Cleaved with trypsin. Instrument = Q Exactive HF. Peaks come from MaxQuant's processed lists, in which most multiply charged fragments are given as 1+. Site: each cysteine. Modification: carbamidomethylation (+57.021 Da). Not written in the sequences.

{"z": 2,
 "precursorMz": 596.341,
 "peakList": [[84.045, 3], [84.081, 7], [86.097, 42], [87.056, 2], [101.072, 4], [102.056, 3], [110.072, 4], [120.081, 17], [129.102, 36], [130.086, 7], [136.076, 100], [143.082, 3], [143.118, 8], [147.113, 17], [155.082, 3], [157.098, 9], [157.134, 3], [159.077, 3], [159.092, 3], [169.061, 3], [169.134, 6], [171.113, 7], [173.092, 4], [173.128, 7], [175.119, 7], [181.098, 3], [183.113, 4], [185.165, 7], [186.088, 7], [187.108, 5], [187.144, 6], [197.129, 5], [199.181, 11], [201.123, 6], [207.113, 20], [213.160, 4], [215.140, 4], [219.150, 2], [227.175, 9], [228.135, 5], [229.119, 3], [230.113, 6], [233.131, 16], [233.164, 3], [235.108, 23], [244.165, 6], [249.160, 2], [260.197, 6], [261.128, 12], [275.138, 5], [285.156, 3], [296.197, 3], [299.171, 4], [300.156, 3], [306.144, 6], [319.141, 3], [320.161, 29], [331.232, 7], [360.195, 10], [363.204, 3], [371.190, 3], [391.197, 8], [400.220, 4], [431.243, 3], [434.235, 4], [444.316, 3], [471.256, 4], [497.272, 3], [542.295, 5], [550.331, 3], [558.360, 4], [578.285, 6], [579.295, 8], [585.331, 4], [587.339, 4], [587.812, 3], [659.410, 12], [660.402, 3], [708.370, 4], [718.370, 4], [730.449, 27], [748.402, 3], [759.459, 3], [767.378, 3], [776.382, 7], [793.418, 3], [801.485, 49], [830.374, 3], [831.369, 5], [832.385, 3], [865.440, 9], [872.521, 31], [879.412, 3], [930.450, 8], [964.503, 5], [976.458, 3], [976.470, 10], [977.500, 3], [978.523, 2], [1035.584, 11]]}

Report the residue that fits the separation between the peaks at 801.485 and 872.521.
Taking the difference yields 71.036, in agreement with alanine (A), residue mass 71.037.

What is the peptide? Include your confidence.
#1 GVYAAATNLALK (prob. 99%)

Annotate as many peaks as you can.
mz,ion
84.081,immonium K-NH3
86.097,immonium L/I
87.056,immonium N
129.102,a2+
130.086,y1-NH3+
136.076,immonium Y
143.082,int AA
147.113,y1+
155.082,int AT-H2O
157.098,b2+
173.092,int AT
207.113,int YA-CO
228.135,int NL
235.108,int YA
260.197,y2+
299.171,int NLA
306.144,int YAA
320.161,b3+
331.232,y3+
363.204,a4+
391.197,b4+
400.220,int ATNL
444.316,y4+
558.360,y5+
587.339,precursor-H2O++
659.410,y6+
730.449,y7+
801.485,y8+
872.521,y9+
1035.584,y10+